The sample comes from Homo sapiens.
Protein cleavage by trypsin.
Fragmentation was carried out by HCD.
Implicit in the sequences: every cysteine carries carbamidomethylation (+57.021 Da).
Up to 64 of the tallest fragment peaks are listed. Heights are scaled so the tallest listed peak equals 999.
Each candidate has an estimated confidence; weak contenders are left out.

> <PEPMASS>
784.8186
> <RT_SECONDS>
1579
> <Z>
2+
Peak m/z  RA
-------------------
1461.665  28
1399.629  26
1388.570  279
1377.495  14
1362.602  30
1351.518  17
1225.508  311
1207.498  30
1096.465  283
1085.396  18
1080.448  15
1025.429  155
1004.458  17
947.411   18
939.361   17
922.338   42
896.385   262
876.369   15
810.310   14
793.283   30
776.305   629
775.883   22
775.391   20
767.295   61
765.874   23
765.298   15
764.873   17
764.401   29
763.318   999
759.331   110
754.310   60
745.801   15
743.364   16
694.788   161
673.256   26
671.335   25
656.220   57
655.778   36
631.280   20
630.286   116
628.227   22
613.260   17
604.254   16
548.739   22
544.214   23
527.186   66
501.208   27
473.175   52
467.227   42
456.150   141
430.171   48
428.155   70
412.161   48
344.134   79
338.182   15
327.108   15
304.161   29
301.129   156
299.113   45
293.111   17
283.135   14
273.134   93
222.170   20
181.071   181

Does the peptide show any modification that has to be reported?
Yes, modified as follows: carbamylation on the N-terminus.

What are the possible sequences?
[Carbamyl]-HYEAEHEYYER [0.99]

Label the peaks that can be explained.
y2 (304.161), y3 (467.227), y4 (630.286), y5 (759.331), y6 (896.385), y7 (1025.429), y8 (1096.465), y8^2 (548.739), y9 (1225.508), y9^2 (613.260), y10 (1388.570), y10^2 (694.788), b1 (181.071), b2 (344.134), b3 (473.175), b4 (544.214), b5 (673.256), b6 (810.310), b7 (939.361), y9-H2O (1207.498), y9-H2O^2 (604.254), parent-NH3^2 (776.305), int. YE (293.111), int. HEY-H2O (412.161), int. HEY (430.171)

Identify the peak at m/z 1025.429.
m/z 1025.429 corresponds to y7, i.e. the last 7 residues (EHEYYER), charge 1+.

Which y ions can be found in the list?
y2, y3, y4, y5, y6, y7, y8, y9 and y10.